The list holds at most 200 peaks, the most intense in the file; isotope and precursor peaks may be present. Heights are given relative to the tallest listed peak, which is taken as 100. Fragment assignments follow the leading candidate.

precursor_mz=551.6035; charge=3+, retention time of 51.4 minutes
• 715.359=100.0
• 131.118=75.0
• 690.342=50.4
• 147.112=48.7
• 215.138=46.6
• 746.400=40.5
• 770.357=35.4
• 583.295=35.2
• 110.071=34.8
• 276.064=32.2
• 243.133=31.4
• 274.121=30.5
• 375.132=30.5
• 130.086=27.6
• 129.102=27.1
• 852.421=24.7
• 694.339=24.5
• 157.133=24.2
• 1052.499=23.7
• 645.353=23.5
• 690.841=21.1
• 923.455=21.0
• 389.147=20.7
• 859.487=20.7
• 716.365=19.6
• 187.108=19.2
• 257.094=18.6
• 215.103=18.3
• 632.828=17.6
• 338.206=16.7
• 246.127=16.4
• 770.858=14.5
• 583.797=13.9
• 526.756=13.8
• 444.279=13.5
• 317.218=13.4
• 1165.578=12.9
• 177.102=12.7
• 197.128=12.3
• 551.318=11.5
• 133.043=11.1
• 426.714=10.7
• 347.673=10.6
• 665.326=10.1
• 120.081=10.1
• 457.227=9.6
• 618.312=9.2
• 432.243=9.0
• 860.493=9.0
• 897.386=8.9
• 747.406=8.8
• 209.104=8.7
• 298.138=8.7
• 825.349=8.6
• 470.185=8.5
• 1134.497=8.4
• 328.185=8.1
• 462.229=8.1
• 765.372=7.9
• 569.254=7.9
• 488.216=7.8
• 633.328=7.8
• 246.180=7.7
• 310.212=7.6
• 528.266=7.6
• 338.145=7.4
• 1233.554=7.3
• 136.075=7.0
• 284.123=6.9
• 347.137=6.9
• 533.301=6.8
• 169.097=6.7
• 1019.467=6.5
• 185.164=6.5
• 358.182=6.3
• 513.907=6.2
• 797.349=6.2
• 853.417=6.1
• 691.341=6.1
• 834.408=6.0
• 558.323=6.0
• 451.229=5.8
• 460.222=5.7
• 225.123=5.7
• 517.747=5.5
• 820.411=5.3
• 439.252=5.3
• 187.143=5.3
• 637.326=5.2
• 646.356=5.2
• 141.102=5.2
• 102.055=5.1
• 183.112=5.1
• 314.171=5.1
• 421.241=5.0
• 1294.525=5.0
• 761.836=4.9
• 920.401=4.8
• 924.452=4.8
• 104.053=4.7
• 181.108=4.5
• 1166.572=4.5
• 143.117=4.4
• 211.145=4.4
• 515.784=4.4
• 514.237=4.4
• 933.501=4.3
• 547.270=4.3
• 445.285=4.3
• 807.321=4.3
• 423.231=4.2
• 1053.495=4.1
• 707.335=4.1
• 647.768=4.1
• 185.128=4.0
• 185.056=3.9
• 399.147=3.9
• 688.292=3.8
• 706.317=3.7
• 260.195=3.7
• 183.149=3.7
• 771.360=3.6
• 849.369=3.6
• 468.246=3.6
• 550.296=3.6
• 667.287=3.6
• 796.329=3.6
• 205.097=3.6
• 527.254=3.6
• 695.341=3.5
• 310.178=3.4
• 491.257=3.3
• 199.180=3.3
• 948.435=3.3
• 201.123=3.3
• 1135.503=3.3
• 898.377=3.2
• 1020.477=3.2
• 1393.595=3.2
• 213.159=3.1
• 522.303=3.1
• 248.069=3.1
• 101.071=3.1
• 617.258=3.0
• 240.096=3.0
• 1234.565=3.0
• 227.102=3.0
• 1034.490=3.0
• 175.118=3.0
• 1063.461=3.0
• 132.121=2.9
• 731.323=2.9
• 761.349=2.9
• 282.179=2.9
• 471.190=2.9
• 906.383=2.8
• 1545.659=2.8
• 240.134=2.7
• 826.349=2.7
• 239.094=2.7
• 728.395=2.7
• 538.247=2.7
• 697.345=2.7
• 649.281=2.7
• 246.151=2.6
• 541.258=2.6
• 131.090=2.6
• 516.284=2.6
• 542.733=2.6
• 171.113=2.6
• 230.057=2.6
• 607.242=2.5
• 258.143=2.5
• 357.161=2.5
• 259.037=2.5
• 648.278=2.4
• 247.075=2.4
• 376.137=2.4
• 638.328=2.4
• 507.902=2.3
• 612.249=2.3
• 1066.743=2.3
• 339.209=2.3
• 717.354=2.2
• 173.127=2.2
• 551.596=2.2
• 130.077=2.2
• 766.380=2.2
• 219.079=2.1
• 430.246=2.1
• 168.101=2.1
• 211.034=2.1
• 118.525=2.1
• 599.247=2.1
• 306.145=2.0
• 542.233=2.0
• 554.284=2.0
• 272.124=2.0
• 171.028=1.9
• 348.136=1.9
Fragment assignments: 102.055 -> imm(E), 110.071 -> imm(H), 129.102 -> y1-H2O+, 130.086 -> y1-NH3+, 131.090 -> y1-NH3+ 13C, 133.043 -> imm(C(cam)), 141.102 -> internal PA-CO, 143.117 -> internal AV-CO, 147.112 -> y1+, 169.097 -> internal PA, 171.113 -> internal AV, 181.108 -> internal AH-CO, 185.164 -> internal VI-CO, 187.108 -> internal DV-CO, 209.104 -> internal AH, 213.159 -> internal VI, 215.103 -> internal DV, 246.127 -> a2+, 246.180 -> y2+, 248.069 -> internal C[Carbamidomethyl]D-CO, 274.121 -> b2+, 276.064 -> internal C[Carbamidomethyl]D, 284.123 -> internal PAD, 314.171 -> internal IEA, 317.218 -> y3+, 328.185 -> internal DVI, 338.145 -> internal EAH, 358.182 -> y7++, 375.132 -> internal C[Carbamidomethyl]DV, 376.137 -> internal C[Carbamidomethyl]DV 13C, 389.147 -> b3+, 399.147 -> internal PADD, 426.714 -> y8++, 432.243 -> y4+, 451.229 -> internal IEAH, 457.227 -> internal DVIE, 460.222 -> a4+, 462.229 -> y9++, 470.185 -> internal PADDA, 471.190 -> internal PADDA 13C, 488.216 -> b4+, 513.907 -> y14+++, 514.237 -> y14+++ 13C, 517.747 -> y10-H2O++, 526.756 -> y10++, 527.254 -> y10++ 13C, 547.270 -> y5+, 569.254 -> internal PADDAV, 583.295 -> y11++, 583.797 -> y11++ 13C, 618.312 -> y6+, 632.828 -> y12++, 633.328 -> y12++ 13C, 690.342 -> y13++, 690.841 -> y13++ 13C, 691.341 -> y13++ 13C2, 697.345 -> y7-H2O+, 715.359 -> y7+, 716.365 -> y7+ 13C, 761.349 -> y14-H2O++, 761.836 -> y14-NH3++, 770.357 -> y14++, 770.858 -> y14++ 13C, 771.360 -> y14++ 13C2, 834.408 -> y8-H2O+, 852.421 -> y8+, 853.417 -> y8+ 13C, 923.455 -> y9+, 924.452 -> y9+ 13C, 1034.490 -> y10-H2O+, 1052.499 -> y10+, 1053.495 -> y10+ 13C, 1165.578 -> y11+, 1166.572 -> y11+ 13C
Candidate sequences:
* LC[Carbamidomethyl]DVIEAHPADDAVK	high, 99%
Modifications: carbamidomethylation on C2; Formula: C70H113N19O25S; Explained intensity: 55%; Measured neutral mass: 1651.789 Da
Likely interfering peptide: ELLTSNPSLK (2+, m/z 551.31): 243.133 -> b2+, 260.195 -> y2+, 444.279 -> y4+, 558.323 -> y5+, 645.353 -> y6+, 746.400 -> y7+, 859.487 -> y8+

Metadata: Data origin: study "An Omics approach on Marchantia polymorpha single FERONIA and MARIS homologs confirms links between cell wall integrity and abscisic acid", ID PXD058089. The biological material was derived from Marchantia polymorpha. Experimental condition: run type: fraction series; material: thallus with rhizoids; pooled conditions: Tak-1, Tak-2, Mpfer-1, Mpmri-1; extract: strong cation exchange fractionation; fraction: SCX fraction 5. Digestion enzyme: trypsin. Data were collected with HCD fragmentation on Q Exactive Plus.